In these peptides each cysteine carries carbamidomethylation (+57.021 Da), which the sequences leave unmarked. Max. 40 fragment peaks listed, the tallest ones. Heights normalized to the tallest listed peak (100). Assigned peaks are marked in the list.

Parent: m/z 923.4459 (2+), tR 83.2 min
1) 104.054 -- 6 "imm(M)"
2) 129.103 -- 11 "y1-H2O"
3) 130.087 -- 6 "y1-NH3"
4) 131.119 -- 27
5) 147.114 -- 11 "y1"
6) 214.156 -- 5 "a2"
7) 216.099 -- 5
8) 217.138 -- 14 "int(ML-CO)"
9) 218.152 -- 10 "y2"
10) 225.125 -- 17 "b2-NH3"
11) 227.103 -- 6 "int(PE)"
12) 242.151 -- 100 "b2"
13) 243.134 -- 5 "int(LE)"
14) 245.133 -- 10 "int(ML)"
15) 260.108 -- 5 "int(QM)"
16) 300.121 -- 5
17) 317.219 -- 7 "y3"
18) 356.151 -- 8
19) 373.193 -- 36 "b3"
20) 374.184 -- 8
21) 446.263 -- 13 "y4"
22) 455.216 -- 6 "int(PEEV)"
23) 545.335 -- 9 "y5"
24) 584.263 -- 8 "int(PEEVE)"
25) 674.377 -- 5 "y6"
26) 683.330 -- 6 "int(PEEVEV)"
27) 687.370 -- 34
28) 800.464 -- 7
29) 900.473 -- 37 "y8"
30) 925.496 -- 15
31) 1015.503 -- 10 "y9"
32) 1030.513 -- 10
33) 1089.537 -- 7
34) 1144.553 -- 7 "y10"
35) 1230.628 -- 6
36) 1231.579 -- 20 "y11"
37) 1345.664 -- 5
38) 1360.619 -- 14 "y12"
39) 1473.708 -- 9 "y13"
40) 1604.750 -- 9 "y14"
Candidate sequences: {"LQMLESEDPEEVEVAK": "99%"}
PTMs: none | Error: +3.2 ppm | Source protein: DNA-directed RNA polymerase (RPO41, A0A1D8PCA4) | Location: 1229-1244 | Species: Candida albicans | Neutral mass: 1844.877 Da | Residues whose order the peaks leave open: L1-Q2, P9-E10

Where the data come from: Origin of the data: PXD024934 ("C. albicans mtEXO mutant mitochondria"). The sample derives from Candida albicans. The study examines how loss of the main mitochondrial RNA-degrading complex (mtEXO) changes the mitochondrial proteome of Candida albicans. Proteins from mitochondria isolated from mutant and control strains were compared by LC-MS/MS. Experimental condition: material: isolated mitochondria; extract: FASP trypsin digest. Digested with trypsin. Instrument used: LTQ Orbitrap Elite. Fragmentation used: HCD.